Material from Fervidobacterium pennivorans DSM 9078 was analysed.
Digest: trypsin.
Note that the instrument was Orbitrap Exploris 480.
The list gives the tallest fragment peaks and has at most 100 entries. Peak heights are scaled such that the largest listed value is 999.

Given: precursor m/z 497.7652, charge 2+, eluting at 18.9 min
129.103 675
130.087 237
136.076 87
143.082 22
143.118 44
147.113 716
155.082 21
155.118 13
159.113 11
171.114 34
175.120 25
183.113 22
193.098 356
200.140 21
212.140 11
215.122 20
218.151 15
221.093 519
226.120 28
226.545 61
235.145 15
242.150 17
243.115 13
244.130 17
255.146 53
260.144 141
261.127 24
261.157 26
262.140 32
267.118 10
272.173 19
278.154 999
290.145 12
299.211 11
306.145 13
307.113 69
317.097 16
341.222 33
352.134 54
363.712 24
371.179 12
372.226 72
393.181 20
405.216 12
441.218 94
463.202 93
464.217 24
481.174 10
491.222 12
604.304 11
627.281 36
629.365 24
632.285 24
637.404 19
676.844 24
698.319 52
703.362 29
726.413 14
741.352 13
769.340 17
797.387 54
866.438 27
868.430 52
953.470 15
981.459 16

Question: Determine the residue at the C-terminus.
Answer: K, that is, lysine.

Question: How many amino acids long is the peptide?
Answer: The peptide is 8 residues long.

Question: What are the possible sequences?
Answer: KYVLDDNK - confident, 98%

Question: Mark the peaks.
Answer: 147.11 (y1), 261.16 (y2), 491.22 (y4), 604.30 (y5), 703.36 (y6), 866.44 (y7), 129.10 (y1-H2O), 130.09 (y1-NH3), 244.13 (y2-NH3), 136.08 (imm(Y))
Apparently also in the isolation window: KAVAYAMDK (2+), giving 200.14 (b2), 262.14 (y2), 299.21 (b3), 393.18 (y3), 464.22 (y4), 627.28 (y5), 698.32 (y6), 797.39 (y7), 868.43 (y8)